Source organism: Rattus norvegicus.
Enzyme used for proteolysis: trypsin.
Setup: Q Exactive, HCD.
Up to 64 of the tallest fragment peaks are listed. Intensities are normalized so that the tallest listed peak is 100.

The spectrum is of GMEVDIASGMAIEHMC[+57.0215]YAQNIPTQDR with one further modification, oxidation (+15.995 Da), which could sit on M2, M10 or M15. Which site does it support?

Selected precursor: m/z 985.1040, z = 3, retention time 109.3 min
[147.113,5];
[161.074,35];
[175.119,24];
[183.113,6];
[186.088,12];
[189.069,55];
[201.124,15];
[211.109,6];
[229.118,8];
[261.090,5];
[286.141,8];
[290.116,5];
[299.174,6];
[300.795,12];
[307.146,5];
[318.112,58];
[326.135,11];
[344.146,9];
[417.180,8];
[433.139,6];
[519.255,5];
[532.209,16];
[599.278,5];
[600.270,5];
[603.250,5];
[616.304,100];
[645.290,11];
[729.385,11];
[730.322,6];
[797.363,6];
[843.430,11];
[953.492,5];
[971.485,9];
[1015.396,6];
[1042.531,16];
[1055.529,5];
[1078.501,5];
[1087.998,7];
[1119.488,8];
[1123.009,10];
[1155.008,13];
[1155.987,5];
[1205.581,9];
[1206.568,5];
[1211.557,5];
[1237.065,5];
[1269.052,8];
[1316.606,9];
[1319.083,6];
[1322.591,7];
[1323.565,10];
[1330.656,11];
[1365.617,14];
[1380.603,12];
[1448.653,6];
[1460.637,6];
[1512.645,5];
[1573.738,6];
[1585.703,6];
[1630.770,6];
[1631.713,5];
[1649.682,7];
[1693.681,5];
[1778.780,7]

The modification is on M15: GMEVDIASGMAIEHM[+15.9949]C[+57.0215]YAQNIPTQDR. y12 at 1512.645 and y14 at 1778.780 can be explained by M15 but not by M10. On the basis of b2 at 189.069, b3 at 318.112 and b5 at 532.209, the site that fits is M15, not M2.

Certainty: fairly high, 90%
Could also be: GMEVDIASGM[+15.9949]AIEHMC[+57.0215]YAQNIPTQDR [very low, 10%]
Fragment ions under the best match:
616.304	y5
318.112	b3
189.069	b2
161.074	a2
175.119	y1
532.209	b5
1042.531	y9
201.124	internal EV-CO
1365.617	y11
1155.008	y20 2+
843.430	y7
326.135	internal EVD-H2O
645.290	b6
729.385	y6
1123.009	y20-CH4SO 2+
1323.565	b24-H2O 2+
971.485	y8
344.146	internal EVD
1205.581	y10
229.118	internal EV
1119.488	y19 2+
1269.052	y22 2+
417.180	b4
1778.780	y14
211.109	internal EV-H2O
1448.653	y25 2+
953.492	y8-H2O
1512.645	y12
599.278	y5-NH3
1631.713	y13-H2O
519.255	y4
261.090	internal ME
1211.557	y21 2+
1237.065	y22-CH4SO 2+
290.116	a3